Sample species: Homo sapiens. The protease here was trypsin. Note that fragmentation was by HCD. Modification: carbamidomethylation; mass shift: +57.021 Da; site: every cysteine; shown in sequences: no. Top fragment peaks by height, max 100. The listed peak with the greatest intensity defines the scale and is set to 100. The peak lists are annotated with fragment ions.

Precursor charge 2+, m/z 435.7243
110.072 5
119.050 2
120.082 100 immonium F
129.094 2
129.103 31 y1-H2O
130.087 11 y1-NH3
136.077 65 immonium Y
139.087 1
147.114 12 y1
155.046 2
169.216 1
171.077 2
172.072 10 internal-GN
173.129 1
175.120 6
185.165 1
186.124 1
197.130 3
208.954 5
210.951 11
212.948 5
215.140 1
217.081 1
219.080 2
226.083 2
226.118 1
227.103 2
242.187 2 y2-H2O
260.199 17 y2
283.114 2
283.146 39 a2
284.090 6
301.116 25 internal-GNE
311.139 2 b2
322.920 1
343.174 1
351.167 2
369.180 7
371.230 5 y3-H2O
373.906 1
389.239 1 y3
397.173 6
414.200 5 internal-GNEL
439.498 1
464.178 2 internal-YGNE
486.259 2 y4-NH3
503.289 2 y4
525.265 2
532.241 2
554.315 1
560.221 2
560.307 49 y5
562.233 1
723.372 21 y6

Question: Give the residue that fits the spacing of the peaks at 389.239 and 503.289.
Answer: gap=114.050; residue=asparagine (N); residue mass=114.043

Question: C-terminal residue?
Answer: K, that is, lysine.

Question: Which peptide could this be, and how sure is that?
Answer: FYGNELK
Assignment confidence: very high, 99%
Alternatives: none

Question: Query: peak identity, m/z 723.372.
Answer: m/z 723.372 is due to y6, that is, the last 6 residues (YGNELK), charge 1+.